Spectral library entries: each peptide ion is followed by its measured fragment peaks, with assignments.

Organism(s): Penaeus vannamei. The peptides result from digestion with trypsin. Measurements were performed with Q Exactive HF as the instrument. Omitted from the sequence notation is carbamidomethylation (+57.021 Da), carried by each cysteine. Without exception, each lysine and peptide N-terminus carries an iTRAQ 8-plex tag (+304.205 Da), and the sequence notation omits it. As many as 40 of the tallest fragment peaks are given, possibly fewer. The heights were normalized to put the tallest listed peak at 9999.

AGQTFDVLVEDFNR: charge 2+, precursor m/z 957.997
110.0716[2993], 136.0758[4443]
139.0864[2320], 141.0930[2630]
143.0987[2578], 145.0993[3158]
147.1097[2263], 149.1166[2028]
157.0969[1710], 159.0912[1745]
163.1108[1952], 175.1192[5462] [y1]
201.1826[6769], 203.1837[3352]
205.1905[3306], 219.1927[4410]
221.1942[2446], 223.2013[1720]
253.0781[4290], 305.2076[3764]
376.2451[9999] [b1], 418.2939[2252]
433.2670[3127] [b2], 436.2303[9446] [y3]
451.3154[4942], 485.2404[1956]
551.2587[2943] [y4], 561.3246[2644] [b3]
588.3734[1924], 680.2991[1564] [y5]
779.3693[1875] [y6], 892.4532[1886] [y7]
924.4699[3822] [b6], 949.4902[1800] [parent-NH3++]
991.5237[5325] [y8], 1023.5447[2059] [b7]
1253.6129[1690] [y10], 1354.6669[1714] [y11]
1539.7502[3554] [y13], 1610.7830[6464]
Confidence in the match: 99%

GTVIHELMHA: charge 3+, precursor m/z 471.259
110.0713[9999] [imm. H], 133.0428[330]
141.0931[496], 147.1092[442]
153.1063[537], 221.1932[323]
227.1134[2125] [y2], 229.1537[934]
267.1085[825] [int. HE], 269.1064[400] [int. MH]
289.6614[538], 305.2060[567]
358.1573[387] [y3], 362.1803[470] [int. IHE-H2O]
362.2275[789] [b1], 369.1727[1007] [y6++]
380.1918[898] [int. IHE], 406.7460[1864] [b5++]
419.2442[410], 435.2829[332] [a2]
445.2635[1355] [b2-H2O], 452.2741[1640]
457.2694[520], 463.2744[2654] [b2]
483.2398[307], 511.2316[810] [int. HELM]
518.3162[308], 527.8093[1555] [b7++]
534.3486[652] [a3], 544.3322[687] [b3-H2O]
562.3427[2744] [b3], 600.2799[577] [y5]
612.3047[480], 669.3253[731]
675.4277[1732] [b4], 737.3406[689] [y6]
740.3661[494], 799.3846[305]
809.3834[1345], 827.3915[376]
Confidence in the match: 99%